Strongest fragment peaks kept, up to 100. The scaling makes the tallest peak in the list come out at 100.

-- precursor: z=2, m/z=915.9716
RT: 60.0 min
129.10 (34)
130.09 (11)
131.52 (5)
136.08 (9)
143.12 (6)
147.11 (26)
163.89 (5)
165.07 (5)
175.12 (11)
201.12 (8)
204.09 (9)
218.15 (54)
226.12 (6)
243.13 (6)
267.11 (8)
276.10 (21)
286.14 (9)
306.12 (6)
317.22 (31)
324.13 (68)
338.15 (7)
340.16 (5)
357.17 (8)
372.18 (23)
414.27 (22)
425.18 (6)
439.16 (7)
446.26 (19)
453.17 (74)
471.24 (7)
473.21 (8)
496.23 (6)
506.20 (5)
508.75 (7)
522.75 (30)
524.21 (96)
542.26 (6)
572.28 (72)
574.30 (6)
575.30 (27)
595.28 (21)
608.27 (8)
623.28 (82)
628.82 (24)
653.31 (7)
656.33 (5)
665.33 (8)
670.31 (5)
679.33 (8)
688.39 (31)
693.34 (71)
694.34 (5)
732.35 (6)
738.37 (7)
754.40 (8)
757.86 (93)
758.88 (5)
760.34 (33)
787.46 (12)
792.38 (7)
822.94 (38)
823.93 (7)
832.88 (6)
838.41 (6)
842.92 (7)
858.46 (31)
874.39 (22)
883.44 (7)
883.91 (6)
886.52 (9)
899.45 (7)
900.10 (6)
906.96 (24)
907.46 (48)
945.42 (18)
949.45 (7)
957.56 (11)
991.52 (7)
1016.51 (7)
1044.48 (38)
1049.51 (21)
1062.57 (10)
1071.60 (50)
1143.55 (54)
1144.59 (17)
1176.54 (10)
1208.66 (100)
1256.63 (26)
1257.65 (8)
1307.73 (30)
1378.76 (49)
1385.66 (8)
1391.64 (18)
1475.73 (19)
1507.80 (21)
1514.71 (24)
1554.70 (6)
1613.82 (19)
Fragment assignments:
147.11: y1
218.15: y2
317.22: y3
446.26: y4
575.30: y5
688.39: y6
787.46: y7
886.52: y8
957.56: y9
1071.60: y10
1208.66: y11
1307.73: y12
1378.76: y13
1507.80: y14
754.40: y14^2+
822.94: y15^2+
858.46: y16^2+
324.13: b3
453.17: b4
524.21: b5
623.28: b6
760.34: b7
874.39: b8
945.42: b9
473.21: b9^2+
1044.48: b10
522.75: b10^2+
1143.55: b11
572.28: b11^2+
1256.63: b12
628.82: b12^2+
693.34: b13^2+
1514.71: b14
757.86: b14^2+
842.92: b16^2+
129.10: y1-H2O
130.09: y1-NH3
201.12: y2-NH3
306.12: b3-H2O
506.20: b5-H2O
425.18: a4
595.28: a6
906.96: prec-H2O^2+
907.46: prec-NH3^2+
243.13: int LE
267.11: int HE
338.15: int AHE
372.18: int LEE
471.24: int VLEE
ID: DAHEAVHNAVVLEEVAK
Estimated confidence: 99%
Mods: none | Monoisotopic mass: 1829.9272 Da | Cleavages seen: 16 of 16 | Precursor neutral mass: 1829.929 Da

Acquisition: Protease: trypsin.